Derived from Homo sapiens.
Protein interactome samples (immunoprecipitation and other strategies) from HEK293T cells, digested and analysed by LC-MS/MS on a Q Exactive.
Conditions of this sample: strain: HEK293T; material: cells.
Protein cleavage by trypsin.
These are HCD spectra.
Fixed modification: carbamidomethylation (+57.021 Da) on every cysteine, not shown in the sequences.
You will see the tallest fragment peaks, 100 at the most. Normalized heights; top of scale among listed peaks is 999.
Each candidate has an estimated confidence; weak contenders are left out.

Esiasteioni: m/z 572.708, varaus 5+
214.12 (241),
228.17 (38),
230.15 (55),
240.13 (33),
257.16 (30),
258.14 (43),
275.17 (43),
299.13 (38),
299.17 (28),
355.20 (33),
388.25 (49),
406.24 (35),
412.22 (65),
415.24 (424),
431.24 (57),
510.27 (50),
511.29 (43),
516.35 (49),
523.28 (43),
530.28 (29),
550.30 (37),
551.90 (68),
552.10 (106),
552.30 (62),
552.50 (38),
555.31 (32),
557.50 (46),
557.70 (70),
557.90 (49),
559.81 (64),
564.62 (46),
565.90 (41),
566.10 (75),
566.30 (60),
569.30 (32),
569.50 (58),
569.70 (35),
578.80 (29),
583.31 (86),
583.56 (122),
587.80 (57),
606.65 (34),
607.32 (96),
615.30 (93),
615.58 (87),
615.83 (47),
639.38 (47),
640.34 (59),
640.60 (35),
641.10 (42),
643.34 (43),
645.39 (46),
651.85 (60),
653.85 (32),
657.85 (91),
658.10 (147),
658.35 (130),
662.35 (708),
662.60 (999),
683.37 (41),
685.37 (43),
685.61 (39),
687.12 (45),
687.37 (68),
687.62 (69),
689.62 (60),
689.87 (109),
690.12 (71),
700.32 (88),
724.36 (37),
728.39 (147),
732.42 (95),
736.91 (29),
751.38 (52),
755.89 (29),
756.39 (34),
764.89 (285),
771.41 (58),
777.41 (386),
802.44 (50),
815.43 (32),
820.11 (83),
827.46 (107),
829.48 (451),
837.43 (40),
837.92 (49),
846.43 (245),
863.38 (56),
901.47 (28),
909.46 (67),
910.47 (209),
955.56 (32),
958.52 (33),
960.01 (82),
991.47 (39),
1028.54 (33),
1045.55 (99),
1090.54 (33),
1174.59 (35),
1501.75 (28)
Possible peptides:
#1 NVSTKPSNIVKYPEKESEPSEKIQK: 99%
Mods: none
Molecular formula: C125H207N33O43
Calculated mass: 2858.5026 Da
Share of listed intensity explained: 48%
From protein: E3 ubiquitin-protein ligase RBBP6 (RBBP6, Q7Z6E9)
Measured neutral mass: 2858.504 Da
Order taken from the database: N1-V2, S3-T4, P6-I9, P13-E14, Q24-K25
Fragment matches:
275.17	y2 +QK
388.25	y3 +I
516.35	y4 +K
645.39	y5 +E
732.42	y6 +S
829.48	y7 +P
415.24	y7^2
958.52	y8 +E
1045.55	y9 +S
523.28	y9^2
1174.59	y10 +E
587.80	y10^2
651.85	y11^2 +K
764.89	y13^2 +PE
510.27	y13^3
846.43	y14^2 +Y
564.62	y14^3
910.47	y15^2 +K
607.32	y15^3
960.01	y16^2 +V
640.34	y16^3
777.41	y20^3
820.11	y21^3 +K
214.12	b2 +NV
257.16	y2-H2O
258.14	y2-NH3
406.24	y7-H2O^2
578.80	y10-H2O^2
643.34	y11-NH3^2
755.89	y13-H2O^2
756.39	y13-NH3^2
901.47	y15-H2O^2
657.85	b12-NH3^2
569.30	precursor-NH3^5
228.17	internal-VK
230.15	internal-TK
299.13	internal-PSN
355.20	internal-PEK
412.22	internal-PSNI
511.29	internal-PSNIV
555.31	internal-PSEKI
639.38	internal-PSNIVK
683.37	internal-PSEKIQ
700.32	internal-PEKESE
569.50	precursor-NH3^5+i
569.70	precursor-NH3^5+2i
658.35	b12-NH3^2+i